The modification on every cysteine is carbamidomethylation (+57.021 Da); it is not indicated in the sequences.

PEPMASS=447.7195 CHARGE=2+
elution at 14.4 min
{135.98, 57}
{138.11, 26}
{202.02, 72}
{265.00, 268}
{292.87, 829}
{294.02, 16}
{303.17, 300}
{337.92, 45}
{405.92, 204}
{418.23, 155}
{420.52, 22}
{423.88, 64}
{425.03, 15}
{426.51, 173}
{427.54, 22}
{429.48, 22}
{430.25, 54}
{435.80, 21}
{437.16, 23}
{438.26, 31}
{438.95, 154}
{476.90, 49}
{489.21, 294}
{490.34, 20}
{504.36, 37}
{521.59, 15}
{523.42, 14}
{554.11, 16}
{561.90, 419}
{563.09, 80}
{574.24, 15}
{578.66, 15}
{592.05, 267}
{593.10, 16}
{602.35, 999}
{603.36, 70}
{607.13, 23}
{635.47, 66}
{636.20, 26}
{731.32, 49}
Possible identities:
1. YELADQR	99%
PTMs: none
Mass error: +0.2 ppm
Bond coverage: 5 of 6
Protein match: Methylmalonyl-CoA mutase (Amuc_1984, B2UNS9)
Protein positions: 440-446
Taxon: Akkermansia muciniphila
Stretches of unproven order: Q6-R7
Peak labels: 265.00: a2, 292.87: b2, 303.17: y2, 405.92: b3, 418.23: y3, 438.95: prec-H2O^2, 489.21: y4, 490.34: y4 isotope, 574.24: b5-H2O, 592.05: b5, 593.10: b5 isotope, 602.35: y5, 603.36: y5 isotope, 731.32: y6

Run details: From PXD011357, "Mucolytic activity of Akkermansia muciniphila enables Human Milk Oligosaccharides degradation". The sample derives from Akkermansia muciniphila ATCC BAA-835. Proteolysis was carried out with trypsin. The fragmentation method was CID, and the measurements were made on LTQ Orbitrap. Fragment tolerance: 0.5 m/z.